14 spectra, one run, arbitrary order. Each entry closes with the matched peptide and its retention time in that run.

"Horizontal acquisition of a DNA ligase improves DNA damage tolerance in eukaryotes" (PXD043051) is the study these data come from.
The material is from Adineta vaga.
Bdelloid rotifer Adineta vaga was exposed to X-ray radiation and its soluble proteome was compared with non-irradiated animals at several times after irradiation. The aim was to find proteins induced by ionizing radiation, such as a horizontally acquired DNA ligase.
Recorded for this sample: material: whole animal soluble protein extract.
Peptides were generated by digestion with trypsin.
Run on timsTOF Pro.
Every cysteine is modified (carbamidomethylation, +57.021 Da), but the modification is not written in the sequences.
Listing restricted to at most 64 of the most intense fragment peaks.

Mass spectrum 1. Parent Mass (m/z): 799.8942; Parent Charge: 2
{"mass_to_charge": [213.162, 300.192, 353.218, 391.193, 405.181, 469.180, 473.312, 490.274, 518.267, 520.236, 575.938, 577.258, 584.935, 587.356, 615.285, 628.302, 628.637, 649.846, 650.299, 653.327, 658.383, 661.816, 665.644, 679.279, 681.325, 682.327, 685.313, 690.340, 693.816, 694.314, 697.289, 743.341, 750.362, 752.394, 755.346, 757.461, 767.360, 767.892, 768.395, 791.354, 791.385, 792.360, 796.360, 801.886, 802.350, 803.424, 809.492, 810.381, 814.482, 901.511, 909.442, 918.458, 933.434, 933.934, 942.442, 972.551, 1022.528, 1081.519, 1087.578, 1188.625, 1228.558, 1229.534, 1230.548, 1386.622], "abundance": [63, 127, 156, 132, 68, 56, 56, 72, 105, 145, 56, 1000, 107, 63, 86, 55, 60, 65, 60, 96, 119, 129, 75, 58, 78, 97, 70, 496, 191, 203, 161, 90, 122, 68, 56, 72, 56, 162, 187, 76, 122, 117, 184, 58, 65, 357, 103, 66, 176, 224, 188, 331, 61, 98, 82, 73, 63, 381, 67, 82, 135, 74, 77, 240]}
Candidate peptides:
1. VISAM[+15.9949]YDLIGETDR (0.99)
Annotation:
391.19: y(3)
520.24: y(4)
577.26: y(5)
690.34: y(6)
803.42: y(7)
918.46: y(8)
1081.52: y(9)
1228.56: y(10)
650.30: y(11)^2
1386.62: y(12)
693.82: y(12)^2
750.36: y(13)^2
213.16: b(2)
300.19: b(3)
518.27: b(5)
681.33: b(6)
796.36: b(7)
909.44: b(8)
1022.53: b(9)
661.82: y(12)-CH4SO^2
685.31: y(12)-NH3^2
353.22: b(4)-H2O
490.27: a(5)
767.89: precursor-CH4SO^2
791.39: precursor-NH3^2
469.18: internal-SAM[+15.9949]Y
694.31: y(12)^2 M+1
768.40: precursor-CH4SO^2 M+1
Elution time: 54.5 minutes

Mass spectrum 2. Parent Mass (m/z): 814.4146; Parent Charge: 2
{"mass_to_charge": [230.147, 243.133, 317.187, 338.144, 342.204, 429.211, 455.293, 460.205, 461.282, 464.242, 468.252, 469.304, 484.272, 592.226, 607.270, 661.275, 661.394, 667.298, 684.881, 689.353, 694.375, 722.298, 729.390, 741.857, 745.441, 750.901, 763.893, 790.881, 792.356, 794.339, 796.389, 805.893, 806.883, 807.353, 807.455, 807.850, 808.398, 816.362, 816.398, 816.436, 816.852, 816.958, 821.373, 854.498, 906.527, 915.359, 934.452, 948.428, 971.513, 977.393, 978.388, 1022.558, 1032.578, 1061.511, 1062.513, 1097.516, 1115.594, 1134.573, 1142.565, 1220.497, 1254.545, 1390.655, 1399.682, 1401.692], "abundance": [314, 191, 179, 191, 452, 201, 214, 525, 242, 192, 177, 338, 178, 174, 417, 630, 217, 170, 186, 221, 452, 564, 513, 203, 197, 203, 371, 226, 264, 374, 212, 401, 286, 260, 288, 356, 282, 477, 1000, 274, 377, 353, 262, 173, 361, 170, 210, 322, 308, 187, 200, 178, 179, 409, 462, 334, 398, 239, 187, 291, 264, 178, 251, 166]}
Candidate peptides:
1. TKDDFDVLYAALEK (0.99)
Annotation:
694.38: y(6)
807.46: y(7)
906.53: y(8)
763.89: y(13)^2
230.15: b(2)
460.21: b(4)
607.27: b(5)
722.30: b(6)
821.37: b(7)
934.45: b(8)
1097.52: b(9)
317.19: a(3)
805.89: precursor-NH3^2
Elution time: 70.6 minutes

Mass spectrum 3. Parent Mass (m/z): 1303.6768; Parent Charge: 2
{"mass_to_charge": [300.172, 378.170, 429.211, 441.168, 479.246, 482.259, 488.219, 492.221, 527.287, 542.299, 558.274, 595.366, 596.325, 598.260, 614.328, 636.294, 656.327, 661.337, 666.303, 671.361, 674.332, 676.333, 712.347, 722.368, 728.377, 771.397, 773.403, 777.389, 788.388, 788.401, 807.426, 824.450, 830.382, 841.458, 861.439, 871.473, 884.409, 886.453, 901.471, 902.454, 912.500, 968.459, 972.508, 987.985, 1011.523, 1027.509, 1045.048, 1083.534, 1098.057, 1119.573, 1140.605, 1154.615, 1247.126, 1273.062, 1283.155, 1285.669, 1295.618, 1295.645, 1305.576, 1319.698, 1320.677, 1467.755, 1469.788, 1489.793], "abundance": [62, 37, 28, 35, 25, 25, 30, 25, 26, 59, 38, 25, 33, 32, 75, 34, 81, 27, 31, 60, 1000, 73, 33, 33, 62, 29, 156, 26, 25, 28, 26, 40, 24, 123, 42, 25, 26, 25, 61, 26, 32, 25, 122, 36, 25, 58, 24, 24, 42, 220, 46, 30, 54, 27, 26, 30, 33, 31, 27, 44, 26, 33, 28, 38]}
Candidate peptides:
1. IWISNGGIAEVFTVFAQVPTVDDK (0.99)
Annotation:
674.33: y(6)
773.40: y(7)
901.47: y(8)
972.51: y(9)
1119.57: y(10)
1319.70: y(12)
1247.13: y(23)^2
300.17: b(2)
614.33: b(5)
671.36: b(6)
728.38: b(7)
841.46: b(8)
912.50: b(9)
1140.61: b(11)
656.33: y(6)-H2O
1045.05: y(20)-H2O^2
596.33: b(5)-H2O
1469.79: b(14)-H2O
Elution time: 99.6 minutes

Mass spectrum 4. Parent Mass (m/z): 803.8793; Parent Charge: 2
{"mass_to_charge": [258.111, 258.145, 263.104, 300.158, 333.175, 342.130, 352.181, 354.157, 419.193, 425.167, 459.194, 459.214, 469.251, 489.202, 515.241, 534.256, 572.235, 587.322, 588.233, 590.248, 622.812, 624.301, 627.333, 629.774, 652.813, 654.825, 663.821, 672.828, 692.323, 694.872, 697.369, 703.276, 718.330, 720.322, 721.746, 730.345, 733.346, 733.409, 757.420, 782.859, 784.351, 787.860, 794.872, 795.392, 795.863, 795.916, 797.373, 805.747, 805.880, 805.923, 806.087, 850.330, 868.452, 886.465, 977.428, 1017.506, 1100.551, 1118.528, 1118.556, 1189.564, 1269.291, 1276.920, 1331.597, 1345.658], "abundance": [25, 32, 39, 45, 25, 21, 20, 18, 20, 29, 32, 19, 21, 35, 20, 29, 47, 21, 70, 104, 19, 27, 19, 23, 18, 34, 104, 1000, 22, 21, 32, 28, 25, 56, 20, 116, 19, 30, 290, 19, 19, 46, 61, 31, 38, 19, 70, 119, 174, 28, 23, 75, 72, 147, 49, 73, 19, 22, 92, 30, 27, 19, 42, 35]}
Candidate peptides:
1. FDPETMEPLRDEK (0.99)
Annotation:
757.42: y(6)
886.47: y(7)
1017.51: y(8)
1118.56: y(9)
624.30: y(10)^2
672.83: y(11)^2
730.35: y(12)^2
263.10: b(2)
489.20: b(4)
590.25: b(5)
850.33: b(7)
1331.60: b(11)
258.15: y(2)-H2O
868.45: y(7)-H2O
1100.55: y(9)-H2O
663.82: y(11)-H2O^2
572.24: b(5)-H2O
703.28: b(6)-H2O
794.87: precursor-H2O^2
342.13: internal-DPE
459.19: internal-PETM
588.23: internal-PETME
Elution time: 45.3 minutes

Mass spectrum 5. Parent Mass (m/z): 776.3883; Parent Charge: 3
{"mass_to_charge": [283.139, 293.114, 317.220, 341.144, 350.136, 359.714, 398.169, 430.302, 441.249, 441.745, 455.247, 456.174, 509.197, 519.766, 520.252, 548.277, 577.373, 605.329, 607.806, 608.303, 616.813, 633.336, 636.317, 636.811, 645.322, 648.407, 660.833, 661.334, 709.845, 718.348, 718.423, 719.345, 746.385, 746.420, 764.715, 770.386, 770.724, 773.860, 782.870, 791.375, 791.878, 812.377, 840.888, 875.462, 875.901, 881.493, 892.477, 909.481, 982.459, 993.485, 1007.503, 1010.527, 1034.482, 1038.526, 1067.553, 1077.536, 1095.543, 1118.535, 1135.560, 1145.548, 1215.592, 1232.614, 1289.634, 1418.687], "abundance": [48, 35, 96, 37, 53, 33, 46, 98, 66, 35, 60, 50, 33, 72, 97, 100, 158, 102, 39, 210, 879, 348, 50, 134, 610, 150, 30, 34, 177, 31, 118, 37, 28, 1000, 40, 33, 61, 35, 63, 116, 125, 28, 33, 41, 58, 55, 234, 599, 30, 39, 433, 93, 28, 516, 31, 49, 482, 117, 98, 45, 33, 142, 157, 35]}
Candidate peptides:
1. YRAELLYEGPQDDEAFLGIK (0.99)
Annotation:
317.22: y(3)
430.30: y(4)
577.37: y(5)
648.41: y(6)
892.48: y(8)
1007.50: y(9)
1135.56: y(10)
1232.61: y(11)
616.81: y(11)^2
1289.63: y(12)
645.32: y(12)^2
1418.69: y(13)
709.85: y(13)^2
791.38: y(14)^2
520.25: b(4)
633.34: b(5)
746.42: b(6)
909.48: b(7)
455.25: b(7)^2
1038.53: b(8)
519.77: b(8)^2
1095.54: b(9)
548.28: b(9)^2
660.83: b(11)^2
718.35: b(12)^2
875.90: b(15)^2
1034.48: b(18)^2
1118.54: y(10)-NH3
1215.59: y(11)-NH3
607.81: y(11)-H2O^2
608.30: y(11)-NH3^2
636.32: y(12)-H2O^2
636.81: y(12)-NH3^2
782.87: y(14)-NH3^2
1077.54: b(9)-H2O
718.42: a(6)
881.49: a(7)
1010.53: a(8)
1067.55: a(9)
770.39: precursor-H2O^3
283.14: internal-GPQ
293.11: internal-YE
341.14: internal-PQD
350.14: internal-YEG
398.17: internal-GPQD
456.17: internal-PQDD
661.33: b(11)^2 M+1
770.72: precursor-H2O^3 M+1
791.88: y(14)^2 M+1
Elution time: 73.7 minutes

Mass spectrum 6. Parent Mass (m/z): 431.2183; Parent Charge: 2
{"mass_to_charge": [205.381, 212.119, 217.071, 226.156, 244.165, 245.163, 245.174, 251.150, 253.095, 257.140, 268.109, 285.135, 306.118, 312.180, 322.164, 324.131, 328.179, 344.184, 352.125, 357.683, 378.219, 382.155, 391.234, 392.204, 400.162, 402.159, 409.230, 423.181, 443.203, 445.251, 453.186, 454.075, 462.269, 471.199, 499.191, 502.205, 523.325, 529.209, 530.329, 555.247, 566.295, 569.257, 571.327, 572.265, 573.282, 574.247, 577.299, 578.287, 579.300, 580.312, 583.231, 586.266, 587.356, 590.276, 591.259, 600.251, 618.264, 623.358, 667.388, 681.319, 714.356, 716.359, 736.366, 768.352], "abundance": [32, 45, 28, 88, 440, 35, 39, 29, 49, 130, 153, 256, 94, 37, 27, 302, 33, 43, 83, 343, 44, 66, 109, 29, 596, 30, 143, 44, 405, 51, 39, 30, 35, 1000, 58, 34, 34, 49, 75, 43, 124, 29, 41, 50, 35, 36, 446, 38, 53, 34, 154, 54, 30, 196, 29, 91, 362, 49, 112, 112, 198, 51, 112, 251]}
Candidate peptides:
1. FHDAFPK (0.99)
Annotation:
244.17: y(2)
391.23: y(3)
462.27: y(4)
577.30: y(5)
714.36: y(6)
357.68: y(6)^2
285.14: b(2)
400.16: b(3)
471.20: b(4)
618.26: b(5)
226.16: y(2)-H2O
445.25: y(4)-NH3
382.16: b(3)-H2O
453.19: b(4)-H2O
600.25: b(5)-H2O
257.14: a(2)
443.20: a(4)
590.28: a(5)
253.10: internal-HD
324.13: internal-HDA
Elution time: 13.8 minutes

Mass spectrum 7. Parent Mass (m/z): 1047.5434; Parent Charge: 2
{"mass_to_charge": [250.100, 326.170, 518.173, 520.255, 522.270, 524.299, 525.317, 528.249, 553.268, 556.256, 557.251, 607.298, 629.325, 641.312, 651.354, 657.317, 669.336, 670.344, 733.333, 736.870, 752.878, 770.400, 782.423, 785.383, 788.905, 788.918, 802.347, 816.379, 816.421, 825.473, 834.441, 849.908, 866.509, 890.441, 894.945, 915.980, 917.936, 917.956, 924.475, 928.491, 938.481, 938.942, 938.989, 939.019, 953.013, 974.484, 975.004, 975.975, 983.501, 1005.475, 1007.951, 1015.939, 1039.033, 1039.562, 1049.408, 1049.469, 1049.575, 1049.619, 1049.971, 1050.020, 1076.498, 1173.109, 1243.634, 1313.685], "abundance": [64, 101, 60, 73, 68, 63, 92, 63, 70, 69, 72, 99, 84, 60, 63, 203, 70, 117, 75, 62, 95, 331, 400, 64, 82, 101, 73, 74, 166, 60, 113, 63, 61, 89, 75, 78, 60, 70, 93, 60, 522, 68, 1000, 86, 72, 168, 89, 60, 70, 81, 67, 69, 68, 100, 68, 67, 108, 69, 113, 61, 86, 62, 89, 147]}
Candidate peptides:
1. FAPFGHLVDDEVEIQHLK (0.99)
Annotation:
525.32: y(4)
866.51: y(7)
816.42: y(14)^2
938.48: y(16)^2
520.26: b(5)
657.32: b(6)
770.40: b(7)
785.38: b(14)^2
917.94: b(16)^2
974.48: b(17)^2
1039.03: precursor-NH3^2
938.99: y(16)^2 M+1
Elution time: 67.1 minutes

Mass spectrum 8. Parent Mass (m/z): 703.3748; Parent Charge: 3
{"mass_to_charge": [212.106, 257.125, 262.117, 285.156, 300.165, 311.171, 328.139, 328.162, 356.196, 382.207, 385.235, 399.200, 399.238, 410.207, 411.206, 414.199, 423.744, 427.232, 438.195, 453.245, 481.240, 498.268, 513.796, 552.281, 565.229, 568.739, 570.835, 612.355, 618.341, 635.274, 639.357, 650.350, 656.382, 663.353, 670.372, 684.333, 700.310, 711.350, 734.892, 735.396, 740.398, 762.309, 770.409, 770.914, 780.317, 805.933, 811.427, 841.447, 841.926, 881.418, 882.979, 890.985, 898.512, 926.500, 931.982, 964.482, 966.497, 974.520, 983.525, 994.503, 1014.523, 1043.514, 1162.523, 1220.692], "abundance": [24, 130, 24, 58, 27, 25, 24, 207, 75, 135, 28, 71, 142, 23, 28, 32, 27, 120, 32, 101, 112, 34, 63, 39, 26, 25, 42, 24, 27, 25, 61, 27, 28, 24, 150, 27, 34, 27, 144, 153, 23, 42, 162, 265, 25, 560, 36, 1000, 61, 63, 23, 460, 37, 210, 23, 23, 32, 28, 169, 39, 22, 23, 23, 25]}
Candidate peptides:
1. AANAVAAAEAELQELPLRDR (0.99)
Annotation:
656.38: y(5)
385.24: y(6)^2
898.51: y(7)
670.37: y(11)^2
734.89: y(12)^2
770.41: y(13)^2
805.93: y(14)^2
841.45: y(15)^2
890.99: y(16)^2
926.50: y(17)^2
983.53: y(18)^2
257.13: b(3)
328.16: b(4)
427.23: b(5)
498.27: b(6)
639.36: y(5)-NH3
974.52: y(18)-H2O^2
410.21: b(5)-NH3
481.24: b(6)-NH3
552.28: b(7)-NH3
300.17: a(4)
399.24: a(5)
285.16: internal-NAV
356.20: internal-ANAV
735.40: y(12)^2 M+1
770.91: y(13)^2 M+1
Elution time: 74.3 minutes

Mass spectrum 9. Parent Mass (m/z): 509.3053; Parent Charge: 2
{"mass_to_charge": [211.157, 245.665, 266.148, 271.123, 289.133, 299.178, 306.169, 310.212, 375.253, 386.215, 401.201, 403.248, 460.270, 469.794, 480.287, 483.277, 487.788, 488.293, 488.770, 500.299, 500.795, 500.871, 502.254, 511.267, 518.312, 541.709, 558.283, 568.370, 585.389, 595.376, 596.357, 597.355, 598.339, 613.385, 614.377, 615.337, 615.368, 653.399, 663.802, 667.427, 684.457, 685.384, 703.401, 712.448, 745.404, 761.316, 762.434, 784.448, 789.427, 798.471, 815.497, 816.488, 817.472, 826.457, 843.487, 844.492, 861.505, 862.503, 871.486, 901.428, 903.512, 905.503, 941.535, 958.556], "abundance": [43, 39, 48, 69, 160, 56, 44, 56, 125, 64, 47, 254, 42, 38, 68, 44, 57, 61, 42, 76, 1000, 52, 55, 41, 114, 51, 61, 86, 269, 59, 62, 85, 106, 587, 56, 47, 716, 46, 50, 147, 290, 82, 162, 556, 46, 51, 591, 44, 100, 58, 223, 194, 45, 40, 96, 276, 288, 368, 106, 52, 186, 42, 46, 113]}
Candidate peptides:
1. RVFPLVMR (0.99)
Annotation:
518.31: y(4)
615.37: y(5)
762.43: y(6)
861.51: y(7)
403.25: b(3)
500.30: b(4)
613.39: b(5)
712.45: b(6)
843.49: b(7)
289.13: y(2)-NH3
598.34: y(5)-NH3
745.40: y(6)-NH3
386.22: b(3)-NH3
483.28: b(4)-NH3
595.38: b(5)-H2O
596.36: b(5)-NH3
826.46: b(7)-NH3
375.25: a(3)
585.39: a(5)
684.46: a(6)
815.50: a(7)
500.80: precursor-NH3^2
310.21: internal-PLV
Elution time: 38.0 minutes

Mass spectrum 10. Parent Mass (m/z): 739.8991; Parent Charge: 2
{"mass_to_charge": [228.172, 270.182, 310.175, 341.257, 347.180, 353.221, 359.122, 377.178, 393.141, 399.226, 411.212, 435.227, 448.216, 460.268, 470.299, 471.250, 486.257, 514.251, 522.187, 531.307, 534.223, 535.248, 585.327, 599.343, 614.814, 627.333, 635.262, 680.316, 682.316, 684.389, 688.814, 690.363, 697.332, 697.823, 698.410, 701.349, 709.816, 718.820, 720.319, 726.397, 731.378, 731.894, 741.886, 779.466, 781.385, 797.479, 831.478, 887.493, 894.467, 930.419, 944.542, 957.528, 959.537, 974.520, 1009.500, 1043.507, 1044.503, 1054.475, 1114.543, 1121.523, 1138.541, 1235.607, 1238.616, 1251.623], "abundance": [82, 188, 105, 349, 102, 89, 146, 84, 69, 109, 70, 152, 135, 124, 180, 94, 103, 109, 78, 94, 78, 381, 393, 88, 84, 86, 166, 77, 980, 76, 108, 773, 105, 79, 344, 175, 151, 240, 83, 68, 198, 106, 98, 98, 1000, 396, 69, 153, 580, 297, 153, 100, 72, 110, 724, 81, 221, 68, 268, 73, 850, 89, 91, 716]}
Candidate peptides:
1. VKIEDLVFSASDR (0.99)
Annotation:
377.18: y(3)
448.22: y(4)
535.25: y(5)
682.32: y(6)
781.39: y(7)
894.47: y(8)
1009.50: y(9)
1138.54: y(10)
1251.62: y(11)
690.36: y(12)^2
228.17: b(2)
341.26: b(3)
470.30: b(4)
585.33: b(5)
698.41: b(6)
797.48: b(7)
944.54: b(8)
1121.52: y(10)-NH3
779.47: b(7)-H2O
731.38: precursor-NH3^2
486.26: internal-KIED
Elution time: 59.6 minutes

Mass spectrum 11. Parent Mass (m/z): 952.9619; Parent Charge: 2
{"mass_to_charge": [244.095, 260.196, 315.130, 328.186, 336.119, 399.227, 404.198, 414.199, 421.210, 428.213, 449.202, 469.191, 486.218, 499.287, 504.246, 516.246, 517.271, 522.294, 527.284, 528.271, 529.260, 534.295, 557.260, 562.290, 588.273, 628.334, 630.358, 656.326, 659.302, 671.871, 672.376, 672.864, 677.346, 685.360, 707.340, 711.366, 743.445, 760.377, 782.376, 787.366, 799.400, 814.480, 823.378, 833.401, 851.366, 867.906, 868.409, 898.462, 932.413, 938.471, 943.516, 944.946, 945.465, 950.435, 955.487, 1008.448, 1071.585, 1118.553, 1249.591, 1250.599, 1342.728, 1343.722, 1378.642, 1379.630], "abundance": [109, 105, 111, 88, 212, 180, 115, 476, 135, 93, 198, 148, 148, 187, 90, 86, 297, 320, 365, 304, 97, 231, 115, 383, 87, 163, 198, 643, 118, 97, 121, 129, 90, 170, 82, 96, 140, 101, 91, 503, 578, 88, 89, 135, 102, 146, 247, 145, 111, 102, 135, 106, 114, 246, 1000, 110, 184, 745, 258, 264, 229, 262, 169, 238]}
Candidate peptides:
1. VAQDLEMYGVNYFDIK (0.99)
Annotation:
260.20: y(2)
522.29: y(4)
685.36: y(5)
799.40: y(6)
898.46: y(7)
955.49: y(8)
1118.55: y(9)
1249.59: y(10)
1378.64: y(11)
867.91: y(14)^2
414.20: b(4)
527.28: b(5)
656.33: b(6)
787.37: b(7)
950.44: b(8)
782.38: y(6)-NH3
938.47: y(8)-NH3
932.41: b(8)-H2O
499.29: a(5)
628.33: a(6)
244.10: internal-QD
315.13: internal-AQD
428.21: internal-AQDL
486.22: internal-QDLE
868.41: y(14)^2 M+1
1250.60: y(10) M+1
Elution time: 79.0 minutes

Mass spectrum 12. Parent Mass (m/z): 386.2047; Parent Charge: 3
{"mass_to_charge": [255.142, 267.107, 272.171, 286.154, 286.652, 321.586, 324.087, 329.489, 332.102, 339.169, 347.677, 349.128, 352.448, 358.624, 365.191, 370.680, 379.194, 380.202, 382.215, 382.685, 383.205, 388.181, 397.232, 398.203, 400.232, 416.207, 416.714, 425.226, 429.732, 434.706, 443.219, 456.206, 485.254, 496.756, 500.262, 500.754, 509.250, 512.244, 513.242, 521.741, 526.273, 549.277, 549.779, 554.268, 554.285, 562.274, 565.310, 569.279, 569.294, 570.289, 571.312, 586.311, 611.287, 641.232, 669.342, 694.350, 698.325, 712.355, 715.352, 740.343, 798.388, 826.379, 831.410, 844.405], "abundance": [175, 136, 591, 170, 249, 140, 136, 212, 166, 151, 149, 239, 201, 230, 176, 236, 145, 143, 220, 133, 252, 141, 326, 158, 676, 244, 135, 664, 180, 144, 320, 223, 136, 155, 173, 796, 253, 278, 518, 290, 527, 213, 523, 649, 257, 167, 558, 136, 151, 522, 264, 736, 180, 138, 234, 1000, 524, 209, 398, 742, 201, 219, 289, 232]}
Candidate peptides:
1. RREEWQPR (0.99)
Annotation:
272.17: y(2)
400.23: y(3)
586.31: y(4)
715.35: y(5)
844.41: y(6)
500.75: y(7)^2
286.15: b(4)^2
379.19: b(5)^2
443.22: b(6)^2
255.14: y(2)-NH3
383.21: y(3)-NH3
569.28: y(4)-NH3
698.33: y(5)-NH3
826.38: y(6)-H2O
425.23: b(3)-NH3
554.27: b(4)-NH3
740.34: b(5)-NH3
370.68: b(5)-NH3^2
434.71: b(6)-NH3^2
380.20: precursor-H2O^3
Elution time: 3.1 minutes

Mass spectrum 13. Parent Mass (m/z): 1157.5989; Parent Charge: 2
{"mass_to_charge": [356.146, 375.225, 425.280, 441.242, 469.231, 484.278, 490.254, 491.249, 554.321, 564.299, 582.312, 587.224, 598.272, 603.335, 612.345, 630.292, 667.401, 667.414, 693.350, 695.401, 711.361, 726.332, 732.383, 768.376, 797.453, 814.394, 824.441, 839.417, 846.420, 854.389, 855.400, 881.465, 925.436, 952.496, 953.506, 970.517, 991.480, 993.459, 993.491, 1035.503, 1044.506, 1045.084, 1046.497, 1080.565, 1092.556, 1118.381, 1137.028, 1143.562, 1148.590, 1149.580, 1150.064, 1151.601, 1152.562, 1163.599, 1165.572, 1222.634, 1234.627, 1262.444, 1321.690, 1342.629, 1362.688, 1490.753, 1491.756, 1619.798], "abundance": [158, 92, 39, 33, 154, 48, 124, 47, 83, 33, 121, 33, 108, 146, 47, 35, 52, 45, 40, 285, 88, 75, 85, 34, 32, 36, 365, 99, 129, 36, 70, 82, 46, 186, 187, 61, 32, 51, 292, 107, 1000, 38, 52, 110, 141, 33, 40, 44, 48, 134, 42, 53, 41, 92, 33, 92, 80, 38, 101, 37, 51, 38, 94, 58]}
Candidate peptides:
1. LLPEEIEGAQAAVFNEIDDLK (0.99)
Annotation:
375.23: y(3)
490.25: y(4)
603.34: y(5)
732.38: y(6)
846.42: y(7)
993.49: y(8)
1092.56: y(9)
1163.60: y(10)
1234.63: y(11)
1362.69: y(12)
1490.75: y(14)
1619.80: y(15)
1044.51: y(19)^2
582.31: b(5)
695.40: b(6)
824.44: b(7)
881.47: b(8)
952.50: b(9)
1080.57: b(10)
1151.60: b(11)
1222.63: b(12)
1321.69: b(13)
1035.50: y(19)-H2O^2
564.30: b(5)-H2O
554.32: a(5)
667.40: a(6)
1148.59: precursor-H2O^2
356.15: internal-PEE
469.23: internal-LPEE
598.27: internal-PEEIE
953.51: b(9) M+1
Elution time: 94.5 minutes

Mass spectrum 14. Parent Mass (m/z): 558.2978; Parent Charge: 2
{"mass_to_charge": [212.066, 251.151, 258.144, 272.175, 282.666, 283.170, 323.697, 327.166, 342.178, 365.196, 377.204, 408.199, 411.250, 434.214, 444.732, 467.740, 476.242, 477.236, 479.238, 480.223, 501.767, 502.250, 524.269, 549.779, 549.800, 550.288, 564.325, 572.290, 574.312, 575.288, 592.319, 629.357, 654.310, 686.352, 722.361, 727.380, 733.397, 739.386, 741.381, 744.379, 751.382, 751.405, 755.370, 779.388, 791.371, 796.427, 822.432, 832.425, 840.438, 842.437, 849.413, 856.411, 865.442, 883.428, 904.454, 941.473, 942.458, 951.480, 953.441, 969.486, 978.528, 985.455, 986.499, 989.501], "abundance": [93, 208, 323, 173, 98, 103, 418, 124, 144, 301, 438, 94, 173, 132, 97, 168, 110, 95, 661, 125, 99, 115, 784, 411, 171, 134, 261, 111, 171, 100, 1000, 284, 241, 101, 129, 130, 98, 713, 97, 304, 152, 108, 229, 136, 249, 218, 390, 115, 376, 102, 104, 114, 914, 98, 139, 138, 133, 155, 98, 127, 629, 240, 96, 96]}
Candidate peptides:
1. HLNNIFTEK (0.99)
Annotation:
377.20: y(3)
524.27: y(4)
751.41: y(6)
865.44: y(7)
978.53: y(8)
251.15: b(2)
365.20: b(3)
479.24: b(4)
592.32: b(5)
739.39: b(6)
840.44: b(7)
969.49: b(8)
258.14: y(2)-H2O
733.40: y(6)-H2O
574.31: b(5)-H2O
575.29: b(5)-NH3
722.36: b(6)-NH3
822.43: b(7)-H2O
951.48: b(8)-H2O
476.24: b(8)-H2O^2
564.33: a(5)
549.78: precursor-NH3^2
342.18: internal-LNN
Elution time: 23.3 minutes